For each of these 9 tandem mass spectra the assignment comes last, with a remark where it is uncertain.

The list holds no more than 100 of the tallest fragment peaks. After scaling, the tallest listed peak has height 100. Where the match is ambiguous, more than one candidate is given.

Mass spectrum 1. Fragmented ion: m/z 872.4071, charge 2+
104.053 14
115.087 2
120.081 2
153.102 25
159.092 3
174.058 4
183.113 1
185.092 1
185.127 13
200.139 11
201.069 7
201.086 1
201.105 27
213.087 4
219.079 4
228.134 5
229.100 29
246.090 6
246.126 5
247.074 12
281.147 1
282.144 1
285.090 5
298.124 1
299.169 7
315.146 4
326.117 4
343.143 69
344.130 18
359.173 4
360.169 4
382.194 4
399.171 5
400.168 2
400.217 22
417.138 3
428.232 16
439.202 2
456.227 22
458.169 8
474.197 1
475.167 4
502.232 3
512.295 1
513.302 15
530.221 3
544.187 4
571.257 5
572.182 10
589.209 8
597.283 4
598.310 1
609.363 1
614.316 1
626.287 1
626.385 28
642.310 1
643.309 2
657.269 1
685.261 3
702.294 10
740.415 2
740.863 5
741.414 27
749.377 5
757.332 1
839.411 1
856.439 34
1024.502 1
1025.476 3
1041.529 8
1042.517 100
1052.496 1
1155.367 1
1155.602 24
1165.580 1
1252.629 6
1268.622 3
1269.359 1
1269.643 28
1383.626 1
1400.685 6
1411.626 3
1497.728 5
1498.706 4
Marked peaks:
- Imm-M, 104.053
- Imm-W, 159.092
- DP-CO internal, 185.092
- y1, 185.127
- NI-CO internal, 200.139
- PM-CO internal, 201.105
- DP internal, 213.087
- a2, 219.079
- NI internal, 228.134
- PM internal, 229.100
- MN internal, 246.090
- b2, 247.074
- y2-NH3, 282.144
- y2, 299.169
- b3-H2O, 326.117
- PMN internal, 343.143
- b3, 344.130
- MNI internal, 359.173
- y3, 400.217
- WDD internal, 417.138
- PMNI internal, 456.227
- DPMN internal, 458.169
- b4, 475.167
- y4, 513.302
- IWDD internal, 530.221
- b5-NH3, 572.182
- b5, 589.209
- y5-NH3, 609.363
- y5, 626.385
- PMNIW internal, 642.310
- b6-NH3, 685.261
- b6, 702.294
- y12-NH3++, 740.863
- y6, 741.414
- y12++, 749.377
- PMNIWD internal, 757.332
- y7-NH3, 839.411
- y7, 856.439
- y8-H2O, 1024.502
- y8, 1042.517
- y9, 1155.602
- y10-NH3, 1252.629
- y10, 1269.643
- y11, 1400.685
- y12, 1497.728
Proposed sequence: MDPMNIWDDIITNR(+10) (prob. 0.99)
Modified residues: a heavy SILAC label on R14
Chemical formula: C68[13C]6H116N16[15N]4O24S2

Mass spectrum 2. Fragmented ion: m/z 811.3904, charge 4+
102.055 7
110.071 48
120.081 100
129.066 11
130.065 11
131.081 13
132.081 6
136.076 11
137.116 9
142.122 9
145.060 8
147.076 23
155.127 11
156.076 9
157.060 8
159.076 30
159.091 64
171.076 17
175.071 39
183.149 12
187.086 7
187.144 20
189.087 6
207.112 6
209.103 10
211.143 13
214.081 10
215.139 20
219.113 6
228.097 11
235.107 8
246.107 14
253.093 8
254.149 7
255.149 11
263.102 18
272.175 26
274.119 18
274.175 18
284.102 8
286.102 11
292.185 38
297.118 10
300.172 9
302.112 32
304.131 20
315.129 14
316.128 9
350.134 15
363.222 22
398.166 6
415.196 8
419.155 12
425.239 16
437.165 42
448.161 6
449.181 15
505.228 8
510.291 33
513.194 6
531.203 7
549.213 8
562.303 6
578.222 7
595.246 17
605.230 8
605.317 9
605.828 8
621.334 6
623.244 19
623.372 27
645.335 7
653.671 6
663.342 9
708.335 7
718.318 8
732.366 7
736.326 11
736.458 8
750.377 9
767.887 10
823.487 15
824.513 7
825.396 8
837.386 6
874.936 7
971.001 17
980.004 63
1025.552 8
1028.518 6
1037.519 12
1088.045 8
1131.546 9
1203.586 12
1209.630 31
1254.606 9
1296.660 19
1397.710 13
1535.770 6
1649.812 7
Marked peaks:
- Imm-H, 110.071
- Imm-F, 120.081
- TG-CO internal, 131.081
- y1-H2O, 137.116
- GS internal, 145.060
- a2, 147.076
- y1, 155.127
- b2-H2O, 157.060
- TG internal, 159.076
- Imm-W, 159.091
- ST-H2O internal, 171.076
- b2, 175.071
- PL-CO internal, 183.149
- LT-CO internal, 187.144
- ST internal, 189.087
- SF-CO internal, 207.112
- AH internal, 209.103
- PL internal, 211.143
- LT internal, 215.139
- FA internal, 219.113
- TGS-H2O internal, 228.097
- SF internal, 235.107
- TGS internal, 246.107
- DH internal, 253.093
- FD internal, 263.102
- WL-CO internal, 272.175
- DW-CO internal, 274.119
- y2-H2O, 274.175
- y2, 292.185
- WL internal, 300.172
- DW internal, 302.112
- b3-H2O, 304.131
- SFD internal, 350.134
- y3, 363.222
- DWL internal, 415.196
- b4-H2O, 419.155
- DPLV internal, 425.239
- b4, 437.165
- FDW internal, 449.181
- y4, 510.291
- a5, 595.246
- b5-H2O, 605.230
- y11++, 605.317
- b5, 623.244
- y5, 623.372
- y18+++, 653.671
- PLVDHT internal, 663.342
- a6, 708.335
- b6-H2O, 718.318
- b6, 736.326
- y6, 736.458
- y14++, 767.887
- y7, 823.487
- y15++, 825.396
- b7, 837.386
- y16++, 874.936
- y18-H2O++, 971.001
- y18++, 980.004
- y9, 1025.552
- y19-H2O++, 1028.518
- y19++, 1037.519
- y20++, 1088.045
- y21++, 1131.546
- y23++, 1203.586
- y11, 1209.630
- y12, 1296.660
- y13, 1397.710
- y15, 1649.812
Proposed sequence: SSFDWLTGSSTDPLVDHTSPSSDSLLFAHK(+8) (prob. 0.99)
Modified residues: a heavy SILAC label on K30
Chemical formula: C137[13C]6H212N34[15N]2O50

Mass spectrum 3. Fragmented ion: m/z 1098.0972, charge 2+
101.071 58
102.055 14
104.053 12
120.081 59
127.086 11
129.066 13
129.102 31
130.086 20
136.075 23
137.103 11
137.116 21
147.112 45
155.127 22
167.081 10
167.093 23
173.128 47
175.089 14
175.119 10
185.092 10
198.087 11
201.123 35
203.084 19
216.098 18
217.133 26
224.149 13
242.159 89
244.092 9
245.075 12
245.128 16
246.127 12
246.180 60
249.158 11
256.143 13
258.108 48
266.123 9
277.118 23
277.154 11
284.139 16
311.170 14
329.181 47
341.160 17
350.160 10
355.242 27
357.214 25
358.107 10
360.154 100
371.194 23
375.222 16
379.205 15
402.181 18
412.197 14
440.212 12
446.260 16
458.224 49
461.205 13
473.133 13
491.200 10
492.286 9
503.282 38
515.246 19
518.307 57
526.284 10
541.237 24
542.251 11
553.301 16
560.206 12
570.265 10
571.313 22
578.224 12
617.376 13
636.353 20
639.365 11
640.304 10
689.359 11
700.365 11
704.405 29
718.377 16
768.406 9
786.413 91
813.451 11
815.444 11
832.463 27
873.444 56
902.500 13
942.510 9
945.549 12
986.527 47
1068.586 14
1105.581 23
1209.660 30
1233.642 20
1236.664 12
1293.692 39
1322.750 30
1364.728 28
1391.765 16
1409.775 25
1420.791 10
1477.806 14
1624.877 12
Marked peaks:
- Imm-Q, 101.071
- Imm-E, 102.055
- Imm-F, 120.081
- GA internal, 129.066
- y1-H2O, 129.102
- y1-NH3, 130.086
- y1, 147.112
- SP-H2O internal, 167.081
- a2, 173.128
- SP internal, 185.092
- b2, 201.123
- y2, 246.180
- PW-CO internal, 256.143
- QE internal, 258.108
- AH(cam) internal, 266.123
- PW internal, 284.139
- b3-H2O, 311.170
- b3, 329.181
- PWG internal, 341.160
- y3-H2O, 357.214
- LQE internal, 371.194
- y3, 375.222
- LAH(cam) internal, 379.205
- PWGA internal, 412.197
- b4-H2O, 440.212
- y4, 446.260
- b4, 458.224
- y5, 503.282
- PWGAE internal, 541.237
- b5-H2O, 553.301
- b5, 571.313
- PWGAEV internal, 640.304
- y6, 689.359
- b6-H2O, 700.365
- b6, 718.377
- y7-H2O, 768.406
- y7, 786.413
- b7-H2O, 813.451
- y8, 873.444
- b8, 902.500
- y9, 986.527
- b10, 1209.660
- y11, 1293.692
- b11, 1322.750
- y12, 1364.728
- b12-H2O, 1391.765
- b12, 1409.775
- y13, 1477.806
- y14, 1624.877
Proposed sequence: SLQELFLAH(cam)ILSPWGAEVK (prob. 0.75); none of these (prob. 0.25)

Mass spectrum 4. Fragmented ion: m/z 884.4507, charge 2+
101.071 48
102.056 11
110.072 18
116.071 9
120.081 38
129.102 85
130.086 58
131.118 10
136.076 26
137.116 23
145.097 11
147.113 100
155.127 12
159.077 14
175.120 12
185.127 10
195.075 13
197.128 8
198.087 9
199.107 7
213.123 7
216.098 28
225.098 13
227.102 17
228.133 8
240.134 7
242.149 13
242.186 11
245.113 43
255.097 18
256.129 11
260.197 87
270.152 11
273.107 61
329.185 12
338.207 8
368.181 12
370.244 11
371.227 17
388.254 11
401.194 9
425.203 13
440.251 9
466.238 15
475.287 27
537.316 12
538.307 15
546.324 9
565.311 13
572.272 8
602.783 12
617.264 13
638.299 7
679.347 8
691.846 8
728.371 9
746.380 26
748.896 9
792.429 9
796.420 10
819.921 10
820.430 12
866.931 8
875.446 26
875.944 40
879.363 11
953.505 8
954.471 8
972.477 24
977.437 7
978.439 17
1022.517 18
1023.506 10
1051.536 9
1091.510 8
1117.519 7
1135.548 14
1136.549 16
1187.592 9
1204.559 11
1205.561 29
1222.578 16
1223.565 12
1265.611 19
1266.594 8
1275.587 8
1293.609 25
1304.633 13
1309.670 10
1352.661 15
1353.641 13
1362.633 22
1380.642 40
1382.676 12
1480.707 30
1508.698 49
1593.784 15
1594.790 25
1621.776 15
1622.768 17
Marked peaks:
- Imm-Q, 101.071
- a1, 102.056
- Imm-F, 120.081
- y1-H2O, 129.102
- y1-NH3, 130.086
- Imm-Y, 136.076
- y1, 147.113
- SA internal, 159.077
- SQ-H2O internal, 198.087
- PE-CO internal, 199.107
- SQ internal, 216.098
- PE internal, 227.102
- QL internal, 242.149
- y2-H2O, 242.186
- a2, 245.113
- b2-H2O, 255.097
- y2, 260.197
- b2, 273.107
- b3-H2O, 368.181
- y3-H2O, 370.244
- y3-NH3, 371.227
- y3, 388.254
- b4-H2O, 425.203
- y4, 475.287
- y5, 546.324
- b5-H2O, 572.272
- b10-H2O++, 602.783
- b11-H2O++, 638.299
- b6-H2O, 728.371
- b6, 746.380
- y7, 796.420
- y14++, 819.921
- y14++ iso1, 820.430
- prec-H2O++, 875.446
- prec-NH3++, 875.944
- b8-H2O, 954.471
- b8, 972.477
- y9, 1022.517
- b9-H2O, 1117.519
- b9, 1135.548
- b9 iso1, 1136.549
- b10-H2O, 1204.559
- b10, 1222.578
- a11, 1265.611
- b11-H2O, 1275.587
- b11, 1293.609
- b12-H2O, 1362.633
- b12, 1380.642
- a13, 1480.707
- b13, 1508.698
- a14, 1593.784
- a14 iso1, 1594.790
- b14, 1621.776
- b14 iso1, 1622.768
Proposed sequence: EE(me)LGFRPEYSASQLK (prob. 0.75); E(me)ELGFRPEYSASQLK (prob. 0.15)
Same sequence; the site is what is uncertain.

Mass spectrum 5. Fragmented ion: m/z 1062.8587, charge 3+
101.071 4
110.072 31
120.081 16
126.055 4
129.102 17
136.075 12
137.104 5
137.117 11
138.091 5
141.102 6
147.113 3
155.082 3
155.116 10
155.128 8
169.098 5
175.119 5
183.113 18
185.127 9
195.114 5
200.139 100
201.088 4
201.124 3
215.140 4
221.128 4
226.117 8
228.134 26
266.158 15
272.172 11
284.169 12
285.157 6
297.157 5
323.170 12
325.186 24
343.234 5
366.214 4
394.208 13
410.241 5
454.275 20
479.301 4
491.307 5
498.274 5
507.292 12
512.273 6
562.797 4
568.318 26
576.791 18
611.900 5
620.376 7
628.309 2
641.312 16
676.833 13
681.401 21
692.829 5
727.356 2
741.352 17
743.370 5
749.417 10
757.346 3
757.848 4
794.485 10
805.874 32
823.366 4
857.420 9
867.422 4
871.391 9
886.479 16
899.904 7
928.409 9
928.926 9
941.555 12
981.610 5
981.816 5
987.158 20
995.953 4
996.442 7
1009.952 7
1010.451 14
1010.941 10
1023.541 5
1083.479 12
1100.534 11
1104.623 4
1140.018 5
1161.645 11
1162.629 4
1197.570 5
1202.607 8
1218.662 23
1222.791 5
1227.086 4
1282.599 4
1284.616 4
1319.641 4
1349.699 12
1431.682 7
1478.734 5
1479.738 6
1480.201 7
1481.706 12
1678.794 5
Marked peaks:
- Imm-Q, 101.071
- Imm-H, 110.072
- Imm-F, 120.081
- Imm-Y, 136.075
- y1-H2O, 137.117
- y1, 155.128
- AL internal, 185.127
- PP internal, 195.114
- a2, 200.139
- EA internal, 201.088
- PQ internal, 226.117
- b2, 228.134
- y2-H2O, 266.158
- y2, 284.169
- ING internal, 285.157
- PQA internal, 297.157
- PPQ internal, 323.170
- b3, 325.186
- PPQA internal, 394.208
- PQAL internal, 410.241
- y4, 454.275
- PPQAL internal, 507.292
- y5, 568.318
- PPQALI internal, 620.376
- y6, 681.401
- y7, 794.485
- y8, 941.555
- y9, 1104.623
- y10, 1161.645
- y11, 1218.662
- y21++, 1227.086
- y12, 1349.699
- y25++, 1431.682
- y13, 1478.734
- y13 iso1, 1479.738
- y26++, 1480.201
Proposed sequence: NLPPQALIEHHEEAEEMGGYFIINGIEK(+8) (prob. 0.99)
Modified residues: a heavy SILAC label on K28
Chemical formula: C136[13C]6H216N34[15N]2O45S

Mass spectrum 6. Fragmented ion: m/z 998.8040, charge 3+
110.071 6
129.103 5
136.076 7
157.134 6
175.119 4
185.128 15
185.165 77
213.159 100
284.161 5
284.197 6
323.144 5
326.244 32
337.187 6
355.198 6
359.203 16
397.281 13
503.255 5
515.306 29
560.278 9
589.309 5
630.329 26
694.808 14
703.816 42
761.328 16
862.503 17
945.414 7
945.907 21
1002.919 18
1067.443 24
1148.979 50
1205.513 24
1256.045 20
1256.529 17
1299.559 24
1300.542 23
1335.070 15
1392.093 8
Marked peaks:
- Imm-Y, 136.076
- IA-CO internal, 157.134
- y1, 175.119
- IA internal, 185.128
- a2, 185.165
- b2, 213.159
- VIA internal, 284.197
- b3, 326.244
- y3, 359.203
- b4, 397.281
- y4, 515.306
- y5, 630.329
- y12-H2O++, 694.808
- y12++, 703.816
- y13++, 761.328
- y17++, 945.414
- y18++, 1002.919
- y19++, 1067.443
- y20++, 1148.979
- y21++, 1205.513
- y22++, 1256.045
- y23++, 1299.559
- y24++, 1335.070
Proposed sequence: LVIASTLYEDGTLD(-h2o)DGEYNPTDDRPSR (prob. 0.60); LVIASTLYEDGT(-h2o)LDDGEYNPTDDRPSR (prob. 0.20); none of these (prob. 0.20)
Same sequence; the site is what is uncertain.

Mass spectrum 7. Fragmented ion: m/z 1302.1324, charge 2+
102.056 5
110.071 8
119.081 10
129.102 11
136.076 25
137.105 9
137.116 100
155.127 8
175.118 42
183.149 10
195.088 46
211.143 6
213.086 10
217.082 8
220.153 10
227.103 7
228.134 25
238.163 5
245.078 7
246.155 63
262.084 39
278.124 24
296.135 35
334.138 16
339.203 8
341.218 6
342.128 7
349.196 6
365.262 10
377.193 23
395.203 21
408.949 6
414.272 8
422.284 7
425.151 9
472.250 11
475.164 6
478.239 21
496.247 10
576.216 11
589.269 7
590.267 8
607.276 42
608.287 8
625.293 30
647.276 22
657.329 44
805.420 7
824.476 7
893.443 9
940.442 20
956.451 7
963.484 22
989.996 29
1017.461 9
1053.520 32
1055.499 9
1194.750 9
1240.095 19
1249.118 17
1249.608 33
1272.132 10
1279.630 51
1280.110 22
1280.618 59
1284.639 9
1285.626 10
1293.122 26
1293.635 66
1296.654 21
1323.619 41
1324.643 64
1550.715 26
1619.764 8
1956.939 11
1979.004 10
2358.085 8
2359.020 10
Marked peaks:
- Imm-E, 102.056
- Imm-H, 110.071
- y1, 175.118
- PI-CO internal, 183.149
- b2, 195.088
- PI internal, 211.143
- EP internal, 227.103
- y2, 246.155
- b3-H2O, 278.124
- b3, 296.135
- PIQ internal, 339.203
- b4-H2O, 377.193
- b4, 395.203
- y4, 472.250
- b5-H2O, 478.239
- b5, 496.247
- b6-H2O, 607.276
- b6, 625.293
- y6, 657.329
- y9, 940.442
- b9, 963.484
- y18++, 989.996
- y10, 1053.520
- y12, 1279.630
- prec-H2O++, 1293.122
- prec-NH3++, 1293.635
- a12, 1296.654
- b12, 1324.643
- y18, 1979.004
- b22, 2358.085
Proposed sequence: GHTVTEPIQPLEPELPGEGQPEAR with a sodium ion in place of a proton (+21.982 Da); the site is not settled (prob. 0.90)

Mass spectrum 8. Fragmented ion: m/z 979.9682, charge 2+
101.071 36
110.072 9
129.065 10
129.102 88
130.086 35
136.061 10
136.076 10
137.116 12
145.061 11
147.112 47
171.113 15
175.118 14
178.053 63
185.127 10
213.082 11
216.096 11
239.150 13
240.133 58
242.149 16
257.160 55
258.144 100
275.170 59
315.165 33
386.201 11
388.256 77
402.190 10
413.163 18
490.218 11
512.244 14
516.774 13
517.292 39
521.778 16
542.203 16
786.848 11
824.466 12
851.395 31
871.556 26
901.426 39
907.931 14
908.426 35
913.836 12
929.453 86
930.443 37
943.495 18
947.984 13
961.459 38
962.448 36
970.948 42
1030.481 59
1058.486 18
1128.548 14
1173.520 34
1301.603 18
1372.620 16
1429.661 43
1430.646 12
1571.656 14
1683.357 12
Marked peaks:
- Imm-Q, 101.071
- GA internal, 129.065
- y1-H2O, 129.102
- y1-NH3, 130.086
- b2, 145.061
- y1, 147.112
- LG internal, 171.113
- SQ internal, 216.096
- b3-H2O, 240.133
- LQ internal, 242.149
- y2-H2O, 257.160
- b3, 258.144
- y2, 275.170
- b4, 315.165
- LGSQ internal, 386.201
- y3, 388.256
- b5, 402.190
- EPE(cam) internal, 413.163
- b6-H2O, 512.244
- y4, 517.292
- EPE(cam)E internal, 542.203
- y15++, 851.395
- b10, 901.426
- y16++, 907.931
- y7, 929.453
- prec-H2O++, 970.948
- b11, 1030.481
- y8, 1058.486
- y9, 1173.520
- y10, 1301.603
- y12, 1429.661
- b15, 1571.656
Proposed sequence: GSLGSQGAKDEPE(cam)EELQK (prob. 0.35); GSLGSQGAKDEPEE(cam)ELQK (prob. 0.35); none of these (prob. 0.30)
Same sequence; the site is what is uncertain.

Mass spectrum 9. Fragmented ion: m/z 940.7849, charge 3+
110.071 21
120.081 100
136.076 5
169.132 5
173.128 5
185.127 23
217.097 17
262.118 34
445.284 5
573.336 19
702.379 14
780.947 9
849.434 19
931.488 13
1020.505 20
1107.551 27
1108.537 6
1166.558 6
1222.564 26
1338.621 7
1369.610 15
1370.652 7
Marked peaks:
- Imm-H, 110.071
- Imm-F, 120.081
- y1, 185.127
- b2, 262.118
- y3, 445.284
- y4, 573.336
- y5, 702.379
- y6, 849.434
- y8, 1020.505
- y9, 1107.551
- y10, 1222.564
- b12, 1338.621
Proposed sequence: FNLDLTHPVEDGIFDSGNFEQFLR(+10) (prob. 0.90)
Modified residues: a heavy SILAC label on R24
Chemical formula: C122[13C]6H184N28[15N]4O40

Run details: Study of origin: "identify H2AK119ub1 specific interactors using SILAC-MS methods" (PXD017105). Sampled organism(s): Homo sapiens. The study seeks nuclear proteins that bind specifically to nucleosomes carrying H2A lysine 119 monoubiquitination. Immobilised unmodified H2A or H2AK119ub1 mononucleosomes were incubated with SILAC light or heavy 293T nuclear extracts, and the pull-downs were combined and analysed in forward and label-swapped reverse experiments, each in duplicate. Experimental condition: strain: HEK293T; material: nuclear extract pull-down; extract: mononucleosome pull-down, in-gel digest; bait: H2AK119ub1 mononucleosome and unmodified H2A mononucleosome mixed. The proteins had been digested by trypsin. Measured on Q Exactive (HCD).